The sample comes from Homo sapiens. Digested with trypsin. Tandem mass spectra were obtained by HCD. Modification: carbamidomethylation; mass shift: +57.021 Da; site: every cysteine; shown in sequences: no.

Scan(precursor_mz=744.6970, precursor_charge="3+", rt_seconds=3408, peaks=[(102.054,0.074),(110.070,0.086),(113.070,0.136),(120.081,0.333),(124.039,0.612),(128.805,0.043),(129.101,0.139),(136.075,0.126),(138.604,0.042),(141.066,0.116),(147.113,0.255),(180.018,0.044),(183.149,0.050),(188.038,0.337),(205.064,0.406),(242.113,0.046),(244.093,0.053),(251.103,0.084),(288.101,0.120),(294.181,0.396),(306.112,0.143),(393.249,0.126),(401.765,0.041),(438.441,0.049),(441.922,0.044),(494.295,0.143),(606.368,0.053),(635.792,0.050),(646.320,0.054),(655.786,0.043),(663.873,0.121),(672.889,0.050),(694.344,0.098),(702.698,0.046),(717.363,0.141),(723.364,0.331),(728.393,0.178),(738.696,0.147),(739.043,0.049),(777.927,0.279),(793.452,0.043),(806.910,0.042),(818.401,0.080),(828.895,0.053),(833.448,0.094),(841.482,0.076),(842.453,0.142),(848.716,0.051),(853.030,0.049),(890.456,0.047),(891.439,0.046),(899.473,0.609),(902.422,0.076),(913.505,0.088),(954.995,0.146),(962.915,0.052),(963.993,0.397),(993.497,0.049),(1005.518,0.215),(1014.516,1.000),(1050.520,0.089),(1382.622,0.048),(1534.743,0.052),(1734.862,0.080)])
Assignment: GM[Oxidation]TENEVEDRLTSFITVFK [99%]
Calculated mass: 2231.0780 Da
Matched intensity: 65%
Cleavages seen: 12 of 18
Species: Homo sapiens
Precursor neutral mass: 2231.069 Da
Stretches of unproven order: G1-M2, D9-T12, S13-I15
Fragment matches: y1 = 147.113 | y2 = 294.181 | y3 = 393.249 | y4 = 494.295 | y7 = 841.482 | y11^2 = 663.873 | y12^2 = 728.393 | y13^2 = 777.927 | y14^2 = 842.453 | y15^2 = 899.473 | y16^2 = 963.993 | y17^2 = 1014.516 | b2 = 205.064 | b3 = 306.112 | y1-18 = 129.101 | y14-18^2 = 833.448 | y16-18^2 = 954.995 | y17-18^2 = 1005.518 | b2-64 = 141.066 | b3-64 = 242.113 | b3-18 = 288.101 | precursor-64^3 = 723.364 | precursor-18^3 = 738.696 | internal EN = 244.093 | imm E = 102.054 | imm F = 120.081